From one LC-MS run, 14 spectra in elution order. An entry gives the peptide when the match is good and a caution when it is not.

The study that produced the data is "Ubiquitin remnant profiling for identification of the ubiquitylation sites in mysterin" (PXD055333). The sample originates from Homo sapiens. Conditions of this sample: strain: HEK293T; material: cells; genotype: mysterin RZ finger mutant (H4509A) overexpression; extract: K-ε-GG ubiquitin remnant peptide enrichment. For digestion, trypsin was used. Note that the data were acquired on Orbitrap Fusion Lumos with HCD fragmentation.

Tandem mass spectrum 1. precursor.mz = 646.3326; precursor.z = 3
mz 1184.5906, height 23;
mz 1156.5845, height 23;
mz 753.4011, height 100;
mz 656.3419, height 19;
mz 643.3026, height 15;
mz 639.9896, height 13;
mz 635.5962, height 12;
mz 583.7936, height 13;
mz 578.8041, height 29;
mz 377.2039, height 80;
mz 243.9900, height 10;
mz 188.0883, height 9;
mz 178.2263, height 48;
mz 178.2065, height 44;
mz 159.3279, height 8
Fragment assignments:
377.2039	y(6)++
583.7936	b(9)-H2O++
643.3026	b(5)
656.3419	y(5)
753.4011	y(6)
1184.5906	b(9)
Best candidate: ERVEEK(+114.04)EGIPPQQQR, uncertain
Neutral mass: 1935.976 Da

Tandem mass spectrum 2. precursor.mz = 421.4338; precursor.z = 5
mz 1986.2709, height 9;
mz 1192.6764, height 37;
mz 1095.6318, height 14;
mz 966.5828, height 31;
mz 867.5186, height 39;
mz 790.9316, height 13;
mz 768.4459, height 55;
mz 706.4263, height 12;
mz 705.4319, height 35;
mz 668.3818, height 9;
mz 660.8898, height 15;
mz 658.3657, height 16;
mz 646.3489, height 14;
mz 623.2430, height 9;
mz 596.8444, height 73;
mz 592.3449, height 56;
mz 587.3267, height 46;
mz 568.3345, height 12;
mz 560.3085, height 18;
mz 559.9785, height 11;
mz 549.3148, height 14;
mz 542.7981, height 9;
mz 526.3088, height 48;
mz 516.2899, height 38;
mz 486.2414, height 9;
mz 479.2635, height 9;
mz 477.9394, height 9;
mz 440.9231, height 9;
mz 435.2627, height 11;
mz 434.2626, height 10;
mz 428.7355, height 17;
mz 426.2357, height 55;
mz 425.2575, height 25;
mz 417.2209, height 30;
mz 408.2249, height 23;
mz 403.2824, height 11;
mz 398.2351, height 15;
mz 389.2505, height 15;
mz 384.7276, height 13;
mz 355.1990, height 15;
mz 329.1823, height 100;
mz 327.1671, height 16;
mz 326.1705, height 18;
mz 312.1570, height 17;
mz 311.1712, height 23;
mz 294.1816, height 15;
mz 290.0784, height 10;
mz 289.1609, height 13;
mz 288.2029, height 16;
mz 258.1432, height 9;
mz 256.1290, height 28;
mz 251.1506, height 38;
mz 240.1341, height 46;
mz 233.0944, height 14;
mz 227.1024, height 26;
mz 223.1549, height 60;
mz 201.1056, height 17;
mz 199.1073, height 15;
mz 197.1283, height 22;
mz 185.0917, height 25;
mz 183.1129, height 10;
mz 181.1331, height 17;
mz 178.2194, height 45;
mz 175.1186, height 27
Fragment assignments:
175.1186	y(1)
199.1073	int PE-CO
223.1549	int HL-CO
227.1024	int PE
240.1341	b(2)-H2O
251.1506	int HL
258.1432	b(2)
288.2029	y(2)
311.1712	b(3)-H2O
312.1570	b(3)-NH3
326.1705	int PEV
329.1823	b(3)
355.1990	int EKP
384.7276	y(5)++
398.2351	y(9)+++
408.2249	b(4)-H2O
425.2575	y(3)
426.2357	b(4)
434.2626	y(6)++
440.9231	y(10)+++
486.2414	int PMEK
526.3088	y(4)
559.9785	y(13)+++
560.3085	b(14)+++
596.8444	y(9)++
660.8898	y(10)++
768.4459	y(5)
790.9316	y(12)++
867.5186	y(6)
966.5828	y(7)
1095.6318	y(8)
1192.6764	y(9)
Best candidate: KEAPPMEKPEVVK(+114.04)THLR, secure
Monoisotopic mass: 2102.1306 Da; Share of listed intensity explained: 60%; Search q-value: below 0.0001; Neutral mass: 2102.133 Da

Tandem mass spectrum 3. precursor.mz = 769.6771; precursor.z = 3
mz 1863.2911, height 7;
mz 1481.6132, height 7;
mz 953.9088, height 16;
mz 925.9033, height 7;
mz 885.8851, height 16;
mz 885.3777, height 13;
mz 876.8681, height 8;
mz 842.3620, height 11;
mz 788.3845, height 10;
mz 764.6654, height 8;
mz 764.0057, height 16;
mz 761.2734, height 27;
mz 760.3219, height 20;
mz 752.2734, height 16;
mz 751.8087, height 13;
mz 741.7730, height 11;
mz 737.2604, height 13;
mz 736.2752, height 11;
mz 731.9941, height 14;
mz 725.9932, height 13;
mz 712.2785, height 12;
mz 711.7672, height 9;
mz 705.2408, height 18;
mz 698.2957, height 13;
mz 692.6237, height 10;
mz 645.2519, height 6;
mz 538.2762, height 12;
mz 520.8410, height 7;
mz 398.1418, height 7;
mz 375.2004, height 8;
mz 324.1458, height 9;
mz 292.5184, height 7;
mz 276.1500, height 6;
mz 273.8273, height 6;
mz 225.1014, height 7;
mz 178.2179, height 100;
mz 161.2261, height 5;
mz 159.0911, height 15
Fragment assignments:
159.0911	W immonium
375.2004	y(2)
538.2762	b(4)
751.8087	y(12)-NH3++
760.3219	y(12)++
764.0057	parent-NH3+++
788.3845	b(6)
876.8681	y(14)-NH3++
885.3777	y(14)++
885.8851	y(14)++ isotope
953.9088	y(15)++
Best candidate: LTWHSYPSEDDDKKDDK(+114.04)N, uncertain
Neutral mass: 2306.009 Da

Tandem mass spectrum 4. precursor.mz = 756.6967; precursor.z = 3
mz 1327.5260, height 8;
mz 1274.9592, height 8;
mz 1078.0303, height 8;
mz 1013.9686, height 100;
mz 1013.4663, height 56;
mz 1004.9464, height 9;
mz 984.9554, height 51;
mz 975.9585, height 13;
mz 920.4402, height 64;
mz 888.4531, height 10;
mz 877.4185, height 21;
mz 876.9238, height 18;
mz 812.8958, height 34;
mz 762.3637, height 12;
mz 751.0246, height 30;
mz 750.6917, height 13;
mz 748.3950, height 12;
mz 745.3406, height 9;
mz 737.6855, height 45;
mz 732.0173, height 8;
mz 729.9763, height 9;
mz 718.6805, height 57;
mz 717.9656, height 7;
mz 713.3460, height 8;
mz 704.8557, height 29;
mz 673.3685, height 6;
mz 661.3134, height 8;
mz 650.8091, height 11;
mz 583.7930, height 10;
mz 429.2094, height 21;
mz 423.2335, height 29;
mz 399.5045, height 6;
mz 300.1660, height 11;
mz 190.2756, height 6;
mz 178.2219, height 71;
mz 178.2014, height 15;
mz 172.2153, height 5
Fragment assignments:
300.1660	b(2)
423.2335	y(3)
429.2094	b(3)
583.7930	y(9)++
704.8557	y(11)++
745.3406	b(6)
750.6917	parent-H2O+++
751.0246	parent-NH3+++
762.3637	y(12)++
812.8958	y(13)++
876.9238	y(14)++
877.4185	y(14)++ isotope
920.4402	y(15)++
975.9585	y(16)-H2O++
984.9554	y(16)++
1004.9464	y(17)-NH3++
1013.4663	y(17)++
1013.9686	y(17)++ isotope
Best candidate: K(+114.04)GESQTDIEITREEDFTR, secure
Monoisotopic mass: 2267.0666 Da; Share of listed intensity explained: 63%; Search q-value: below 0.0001; Neutral mass: 2267.068 Da

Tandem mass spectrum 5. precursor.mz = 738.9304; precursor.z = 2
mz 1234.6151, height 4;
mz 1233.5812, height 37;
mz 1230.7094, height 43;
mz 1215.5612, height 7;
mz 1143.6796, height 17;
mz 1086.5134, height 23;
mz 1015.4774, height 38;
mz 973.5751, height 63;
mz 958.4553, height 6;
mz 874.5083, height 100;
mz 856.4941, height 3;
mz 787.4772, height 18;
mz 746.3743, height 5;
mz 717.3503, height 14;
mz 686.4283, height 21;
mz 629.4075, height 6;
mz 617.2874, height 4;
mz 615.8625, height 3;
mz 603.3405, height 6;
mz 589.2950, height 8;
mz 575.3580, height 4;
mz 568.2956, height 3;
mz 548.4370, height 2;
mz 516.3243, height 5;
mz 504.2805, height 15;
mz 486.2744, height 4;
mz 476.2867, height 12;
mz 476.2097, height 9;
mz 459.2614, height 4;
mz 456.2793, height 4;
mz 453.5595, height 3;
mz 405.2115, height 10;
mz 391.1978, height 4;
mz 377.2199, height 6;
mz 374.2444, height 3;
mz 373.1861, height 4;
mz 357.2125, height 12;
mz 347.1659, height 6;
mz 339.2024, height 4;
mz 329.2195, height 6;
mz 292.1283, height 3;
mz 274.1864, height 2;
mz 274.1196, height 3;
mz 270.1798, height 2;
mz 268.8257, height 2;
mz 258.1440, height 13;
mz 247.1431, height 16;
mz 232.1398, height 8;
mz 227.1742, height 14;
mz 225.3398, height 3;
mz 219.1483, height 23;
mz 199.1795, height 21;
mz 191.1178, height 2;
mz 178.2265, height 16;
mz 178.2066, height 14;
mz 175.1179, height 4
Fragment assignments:
175.1179	y(1)
219.1483	a(2)
247.1431	b(2)
258.1440	int SGL
270.1798	int GLV
274.1196	int FSG-H2O
274.1864	y(2)
292.1283	int FSG
357.2125	int SGLV
373.1861	b(4)-H2O
391.1978	b(4)
405.2115	int FSGL
476.2867	a(5)
486.2744	b(5)-H2O
504.2805	b(5)
516.3243	y(3)
615.8625	y(11)++
629.4075	y(4)
686.4283	y(5)
787.4772	y(6)
856.4941	y(7)-H2O
874.5083	y(7)
973.5751	y(8)
1143.6796	y(10)
1230.7094	y(11)
Best candidate: VFSGLVSTGLK(+114.04)VR, secure
Monoisotopic mass: 1475.8460 Da; Share of listed intensity explained: 59%; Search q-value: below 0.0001; Neutral mass: 1475.846 Da

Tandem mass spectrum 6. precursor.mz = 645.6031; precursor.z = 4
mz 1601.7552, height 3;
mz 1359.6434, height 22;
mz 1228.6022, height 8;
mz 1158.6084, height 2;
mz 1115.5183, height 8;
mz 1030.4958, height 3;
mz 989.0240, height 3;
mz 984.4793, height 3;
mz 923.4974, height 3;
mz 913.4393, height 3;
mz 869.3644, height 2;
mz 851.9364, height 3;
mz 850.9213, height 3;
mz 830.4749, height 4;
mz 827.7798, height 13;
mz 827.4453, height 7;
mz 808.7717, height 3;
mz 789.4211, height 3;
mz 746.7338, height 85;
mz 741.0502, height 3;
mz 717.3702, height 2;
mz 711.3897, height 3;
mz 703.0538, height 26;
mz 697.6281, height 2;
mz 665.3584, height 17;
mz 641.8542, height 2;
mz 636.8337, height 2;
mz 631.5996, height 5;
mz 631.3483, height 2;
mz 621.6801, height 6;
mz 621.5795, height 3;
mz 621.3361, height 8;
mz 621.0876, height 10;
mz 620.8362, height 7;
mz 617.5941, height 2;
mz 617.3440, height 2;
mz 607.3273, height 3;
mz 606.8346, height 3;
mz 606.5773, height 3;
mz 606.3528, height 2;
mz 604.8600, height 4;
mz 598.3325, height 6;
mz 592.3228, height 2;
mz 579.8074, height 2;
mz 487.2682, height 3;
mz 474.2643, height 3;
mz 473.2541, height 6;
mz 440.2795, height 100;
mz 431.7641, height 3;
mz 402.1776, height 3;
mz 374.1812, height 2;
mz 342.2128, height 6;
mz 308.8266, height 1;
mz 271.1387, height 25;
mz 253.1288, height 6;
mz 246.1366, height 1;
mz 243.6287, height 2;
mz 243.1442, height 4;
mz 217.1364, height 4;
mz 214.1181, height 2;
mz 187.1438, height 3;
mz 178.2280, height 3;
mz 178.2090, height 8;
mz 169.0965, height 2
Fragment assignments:
169.0965	int PA
342.2128	b(2)
431.7641	y(8)-NH3++
440.2795	y(8)++
473.2541	b(3)
474.2643	y(13)+++
487.2682	int K(+114.04)MI
604.8600	y(11)++
620.8362	y(21)++++
621.0876	y(21)++++ isotope
621.3361	y(21)++++ 2nd isotope
621.6801	y(17)+++
665.3584	y(18)+++
703.0538	y(19)+++
746.7338	y(20)+++
827.4453	y(21)+++
827.7798	y(21)+++ isotope
850.9213	b(14)++
923.4974	y(17)-NH3++
989.0240	y(18)-NH3++
Best candidate: VK(+114.04)MIMATNRPDTLDPALLRPGR, probable
Monoisotopic mass: 2578.3836 Da; Share of listed intensity explained: 63%; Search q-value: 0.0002; Neutral mass: 2578.383 Da

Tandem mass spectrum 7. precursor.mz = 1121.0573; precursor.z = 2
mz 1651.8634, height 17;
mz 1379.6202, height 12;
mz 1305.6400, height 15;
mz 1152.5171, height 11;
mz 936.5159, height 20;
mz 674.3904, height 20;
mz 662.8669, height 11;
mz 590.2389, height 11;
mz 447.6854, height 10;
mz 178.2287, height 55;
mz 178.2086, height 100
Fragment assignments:
590.2389	y(5)
674.3904	b(6)
936.5159	b(8)
1651.8634	b(14)
Best candidate: KFLDGIYVSEK(+114.04)GTVQQADE, uncertain
Neutral mass: 2240.100 Da

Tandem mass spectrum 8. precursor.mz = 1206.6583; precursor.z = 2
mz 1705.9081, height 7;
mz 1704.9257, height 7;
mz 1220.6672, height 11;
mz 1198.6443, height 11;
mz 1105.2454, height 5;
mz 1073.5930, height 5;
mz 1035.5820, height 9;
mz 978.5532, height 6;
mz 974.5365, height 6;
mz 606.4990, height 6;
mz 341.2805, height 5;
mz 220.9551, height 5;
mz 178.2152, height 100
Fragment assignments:
974.5365	y(9)
1073.5930	y(10)
1220.6672	y(11)
1704.9257	y(14)
Best candidate: MVINHLEK(+114.04)LFVTNDAATILR, uncertain
Neutral mass: 2411.302 Da

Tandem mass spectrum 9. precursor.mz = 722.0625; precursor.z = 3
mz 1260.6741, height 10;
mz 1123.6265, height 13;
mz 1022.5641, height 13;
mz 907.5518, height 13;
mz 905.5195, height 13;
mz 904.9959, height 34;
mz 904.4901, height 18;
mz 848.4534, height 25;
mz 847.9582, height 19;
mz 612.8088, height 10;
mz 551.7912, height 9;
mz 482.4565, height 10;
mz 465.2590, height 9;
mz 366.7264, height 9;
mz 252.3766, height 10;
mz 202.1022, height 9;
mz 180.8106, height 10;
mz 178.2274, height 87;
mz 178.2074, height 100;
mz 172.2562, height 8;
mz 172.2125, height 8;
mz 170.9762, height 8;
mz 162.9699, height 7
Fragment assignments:
847.9582	y(14)++
848.4534	y(14)++ isotope
904.4901	y(15)++
904.9959	y(15)++ isotope
907.5518	y(7)
1022.5641	y(8)
1123.6265	y(9)
Best candidate: NK(+114.04)LDLETLTDILQHQIR, probable
Monoisotopic mass: 2163.1648 Da; Share of listed intensity explained: 30%; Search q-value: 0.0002; Neutral mass: 2163.166 Da

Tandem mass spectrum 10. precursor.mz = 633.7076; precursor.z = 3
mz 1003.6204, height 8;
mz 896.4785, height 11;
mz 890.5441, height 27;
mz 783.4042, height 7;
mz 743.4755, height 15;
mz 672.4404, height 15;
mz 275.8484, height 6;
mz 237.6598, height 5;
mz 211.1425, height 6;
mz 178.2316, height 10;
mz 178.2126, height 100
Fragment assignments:
672.4404	y(5)
743.4755	y(6)
783.4042	b(7)
890.5441	y(7)
896.4785	b(8)
1003.6204	y(8)
Best candidate: AQQDQLVLIFAGK(+114.04)ILK, probable
Monoisotopic mass: 1898.0989 Da; Share of listed intensity explained: 40%; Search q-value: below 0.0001; Neutral mass: 1898.101 Da

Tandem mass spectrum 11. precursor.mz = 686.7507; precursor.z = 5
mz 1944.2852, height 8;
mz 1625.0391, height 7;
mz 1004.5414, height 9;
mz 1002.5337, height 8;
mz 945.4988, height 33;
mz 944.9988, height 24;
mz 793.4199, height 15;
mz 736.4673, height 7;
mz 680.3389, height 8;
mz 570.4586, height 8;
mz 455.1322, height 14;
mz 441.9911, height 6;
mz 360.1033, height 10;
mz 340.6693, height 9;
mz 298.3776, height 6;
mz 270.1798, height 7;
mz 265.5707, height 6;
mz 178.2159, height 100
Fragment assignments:
340.6693	b(6)++
680.3389	b(6)
793.4199	b(7)
944.9988	y(15)++
945.4988	y(15)++ isotope
Best candidate: DKPNPQLIYDDEIPSLK(+114.04)IEDTVFHVFDK, uncertain
Neutral mass: 3428.717 Da

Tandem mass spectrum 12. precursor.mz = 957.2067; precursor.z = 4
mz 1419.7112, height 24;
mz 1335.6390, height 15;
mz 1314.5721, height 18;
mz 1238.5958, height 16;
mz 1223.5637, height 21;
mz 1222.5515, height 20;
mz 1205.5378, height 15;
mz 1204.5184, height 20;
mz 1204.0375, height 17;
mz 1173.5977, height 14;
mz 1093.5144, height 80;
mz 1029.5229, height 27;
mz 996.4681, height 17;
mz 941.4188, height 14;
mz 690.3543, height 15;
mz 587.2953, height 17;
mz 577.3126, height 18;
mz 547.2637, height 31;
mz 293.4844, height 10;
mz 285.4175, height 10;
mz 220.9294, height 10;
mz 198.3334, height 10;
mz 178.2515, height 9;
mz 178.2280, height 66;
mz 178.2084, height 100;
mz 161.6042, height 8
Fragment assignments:
547.2637	y(9)++
577.3126	y(4)
587.2953	b(10)++
690.3543	b(5)
996.4681	y(8)
1093.5144	y(9)
1173.5977	b(10)
1204.0375	y(21)++
1205.5378	y(10)-NH3
1222.5515	y(10)
1223.5637	y(10) isotope
1335.6390	y(11)
1419.7112	b(12)
Best candidate: K(+114.04)IGYNPDTVAFVPISGWNGDNMLEPSANM(+15.99)PWFK, probable
Monoisotopic mass: 3824.7967 Da; Share of listed intensity explained: 49%; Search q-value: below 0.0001; Neutral mass: 3824.798 Da

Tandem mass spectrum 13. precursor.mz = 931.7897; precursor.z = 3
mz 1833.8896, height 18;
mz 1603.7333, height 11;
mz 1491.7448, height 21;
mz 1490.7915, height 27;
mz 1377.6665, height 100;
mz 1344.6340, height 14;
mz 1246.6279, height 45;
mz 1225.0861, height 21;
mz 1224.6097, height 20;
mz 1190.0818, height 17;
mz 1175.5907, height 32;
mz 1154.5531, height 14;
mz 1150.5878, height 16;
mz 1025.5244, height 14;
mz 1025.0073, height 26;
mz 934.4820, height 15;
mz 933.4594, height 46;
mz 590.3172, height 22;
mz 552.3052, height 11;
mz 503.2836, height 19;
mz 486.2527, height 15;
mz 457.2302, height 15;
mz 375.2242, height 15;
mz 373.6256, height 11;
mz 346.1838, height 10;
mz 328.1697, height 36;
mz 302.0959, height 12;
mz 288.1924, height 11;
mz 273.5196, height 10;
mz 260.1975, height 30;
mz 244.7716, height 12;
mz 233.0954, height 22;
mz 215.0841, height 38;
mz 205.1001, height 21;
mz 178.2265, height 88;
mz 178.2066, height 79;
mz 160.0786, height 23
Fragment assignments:
205.1001	a(2)
215.0841	b(2)-H2O
233.0954	b(2)
260.1975	y(2)
328.1697	b(3)-H2O
346.1838	b(3)
375.2242	y(3)
457.2302	int LDDL
486.2527	y(5)-NH3
503.2836	y(5)
590.3172	y(6)
933.4594	y(9)
1175.5907	y(10)
1224.6097	y(22)++
1246.6279	y(11)
1377.6665	y(12)
1833.8896	y(16)
Best candidate: MTLADDVTLDDLIMAK(+114.04)DDLSGADIK, probable
Monoisotopic mass: 2792.3460 Da; Share of listed intensity explained: 53%; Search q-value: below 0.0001; Neutral mass: 2792.347 Da

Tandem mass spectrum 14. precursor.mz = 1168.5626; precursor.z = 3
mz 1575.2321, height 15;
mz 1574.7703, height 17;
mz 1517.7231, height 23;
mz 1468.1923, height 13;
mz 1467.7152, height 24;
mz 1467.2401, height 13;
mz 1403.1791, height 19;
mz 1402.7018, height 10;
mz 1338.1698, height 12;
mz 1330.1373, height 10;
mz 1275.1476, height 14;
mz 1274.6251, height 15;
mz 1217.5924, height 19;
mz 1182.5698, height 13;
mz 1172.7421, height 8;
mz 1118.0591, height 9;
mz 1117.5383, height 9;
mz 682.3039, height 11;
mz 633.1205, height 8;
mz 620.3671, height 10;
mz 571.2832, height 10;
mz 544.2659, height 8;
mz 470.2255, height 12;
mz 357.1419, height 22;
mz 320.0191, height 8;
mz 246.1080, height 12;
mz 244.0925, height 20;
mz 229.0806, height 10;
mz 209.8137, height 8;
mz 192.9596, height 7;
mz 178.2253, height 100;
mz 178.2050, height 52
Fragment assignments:
229.0806	b(2)
357.1419	b(3)
470.2255	b(4)
571.2832	b(5)
620.3671	y(6)
682.3039	b(6)-H2O
1117.5383	y(19)++
1217.5924	y(21)++
1338.1698	y(23)++
1402.7018	y(24)++
1517.7231	y(26)++
Best candidate: (+42.01)-ADQLTEEQIAEFK(+114.04)EAFSLFDKDGDGTITTK, uncertain; or (+42.01)-ADQLTEEQIAEFKEAFSLFDK(+114.04)DGDGTITTK, outside chance
The doubt is over which residue is modified.
Neutral mass: 3502.666 Da